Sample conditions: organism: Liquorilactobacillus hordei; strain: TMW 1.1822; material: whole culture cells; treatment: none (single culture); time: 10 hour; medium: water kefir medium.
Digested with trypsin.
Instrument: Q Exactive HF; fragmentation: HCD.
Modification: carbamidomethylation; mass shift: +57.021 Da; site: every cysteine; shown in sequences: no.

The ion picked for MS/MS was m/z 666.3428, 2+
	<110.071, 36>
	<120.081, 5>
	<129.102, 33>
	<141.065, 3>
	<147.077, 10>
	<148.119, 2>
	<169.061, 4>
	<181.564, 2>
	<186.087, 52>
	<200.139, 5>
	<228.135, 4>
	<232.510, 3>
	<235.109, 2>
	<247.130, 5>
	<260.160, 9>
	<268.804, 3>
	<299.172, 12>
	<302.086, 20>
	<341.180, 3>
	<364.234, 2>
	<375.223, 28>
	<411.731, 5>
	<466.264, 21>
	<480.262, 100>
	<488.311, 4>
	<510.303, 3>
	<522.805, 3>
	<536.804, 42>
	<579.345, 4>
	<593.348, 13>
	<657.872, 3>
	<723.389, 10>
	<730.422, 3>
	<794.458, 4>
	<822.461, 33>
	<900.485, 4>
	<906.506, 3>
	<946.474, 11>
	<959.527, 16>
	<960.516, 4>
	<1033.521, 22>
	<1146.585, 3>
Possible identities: {"ANLSSENQIKID": "very high, 99%"}
Molecular formula: C55H94N16O22 | Calculated mass: 1330.6729 Da | Mass error: -1.4 ppm | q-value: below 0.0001 | Protein: Heat-shock protein Hsp20 (BSQ49_11185, A0A3S6QRJ1) | Location: 132-143 | Organism: Liquorilactobacillus hordei | Residues the ladder does not order: A1-N2, S5-E6, N7-Q8, I11-D12
Peak labels:
169.061 b2-NH3+
186.087 b2+
247.130 y2+
299.172 b3+
375.223 y3+
488.311 y4+
730.422 y6+
946.474 y8+
1033.521 y9+
1146.585 y10+